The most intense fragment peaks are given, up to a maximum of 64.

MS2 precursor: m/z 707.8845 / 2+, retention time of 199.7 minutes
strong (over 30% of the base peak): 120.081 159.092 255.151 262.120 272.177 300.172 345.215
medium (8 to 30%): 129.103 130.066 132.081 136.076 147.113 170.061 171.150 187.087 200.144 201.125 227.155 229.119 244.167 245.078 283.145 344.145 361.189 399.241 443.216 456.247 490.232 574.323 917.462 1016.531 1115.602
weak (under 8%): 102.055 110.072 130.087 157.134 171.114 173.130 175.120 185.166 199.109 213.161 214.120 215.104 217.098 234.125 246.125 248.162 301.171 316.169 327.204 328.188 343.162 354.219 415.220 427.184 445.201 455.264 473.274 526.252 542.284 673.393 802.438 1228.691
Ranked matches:
1. WLVVDEVTQPTK | 99%
Calculated monoisotopic mass: 1413.7504 Da
Precursor error: +2.9 ppm
Backbone bonds with an ion: 11 of 11
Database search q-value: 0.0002
Measured neutral mass: 1413.754 Da
Matched peaks: 102.055: imm(E); 129.103: y1-H2O; 130.087: y1-NH3; 147.113: y1; 159.092: imm(W); 171.114: int PT-CO; 173.130: int VT-CO; 185.166: int LV-CO; 199.109: int PT; 201.125: int VT; 213.161: int LV; 215.104: int VD; 229.119: int EV; 245.078: int DE; 248.162: y2; 272.177: a2; 300.172: b2; 327.204: y3-H2O; 328.188: y3-NH3; 344.145: int VDE; 345.215: y3; 399.241: b3; 443.216: int VVDE; 455.264: y4-H2O; 456.247: y4-NH3; 473.274: y4; 574.323: y5; 673.393: y6; 802.438: y7; 917.462: y8; 1016.531: y9; 1115.602: y10; 1228.691: y11

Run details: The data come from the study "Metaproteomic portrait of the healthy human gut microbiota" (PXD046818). The sample: organism: human gut metagenome; material: feces; clinical group: healthy. Digestion enzyme: trypsin. Spectra were acquired by HCD fragmentation; the instrument was orbitrap.